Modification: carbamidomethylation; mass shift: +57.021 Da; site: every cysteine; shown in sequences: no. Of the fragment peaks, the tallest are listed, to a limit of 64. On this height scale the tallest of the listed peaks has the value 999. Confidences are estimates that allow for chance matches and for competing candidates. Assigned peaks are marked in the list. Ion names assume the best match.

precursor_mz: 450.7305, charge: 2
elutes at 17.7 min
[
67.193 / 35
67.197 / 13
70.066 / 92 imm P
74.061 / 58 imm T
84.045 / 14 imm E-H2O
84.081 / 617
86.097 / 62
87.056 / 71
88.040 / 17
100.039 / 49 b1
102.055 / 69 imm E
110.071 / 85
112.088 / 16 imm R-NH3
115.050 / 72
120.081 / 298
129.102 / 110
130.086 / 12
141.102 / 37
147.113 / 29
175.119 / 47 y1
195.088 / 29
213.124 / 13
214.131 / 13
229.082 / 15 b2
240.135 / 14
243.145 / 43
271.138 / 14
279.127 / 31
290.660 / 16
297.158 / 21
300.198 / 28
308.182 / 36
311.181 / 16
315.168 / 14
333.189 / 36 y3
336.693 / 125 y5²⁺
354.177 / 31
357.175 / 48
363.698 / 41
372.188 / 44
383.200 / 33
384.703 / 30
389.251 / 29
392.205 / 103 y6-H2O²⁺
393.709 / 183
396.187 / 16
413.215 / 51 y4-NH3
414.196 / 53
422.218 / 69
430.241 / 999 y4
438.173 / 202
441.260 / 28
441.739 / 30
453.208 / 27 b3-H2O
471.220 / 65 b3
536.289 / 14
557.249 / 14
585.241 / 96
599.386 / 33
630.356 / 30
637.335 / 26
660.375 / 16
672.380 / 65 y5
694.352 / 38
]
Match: (ac)-GEK(gg)PGTR 99%
Mods: acetylation on the N-terminus and a diglycine remnant of ubiquitin on K3; Chemical formula: C36H61N13O14; Bonds covered: 5 of 6; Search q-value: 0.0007; Neutral mass: 899.446 Da; Residues whose order the peaks leave open: G5-T6

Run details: The specimen is from Mus musculus. Sample conditions: material: macrophages; treatment: lipopolysaccharide; extract: K-ε-GG ubiquitin remnant peptide enrichment. The digestion used trypsin. Acquisition: HCD on Q Exactive.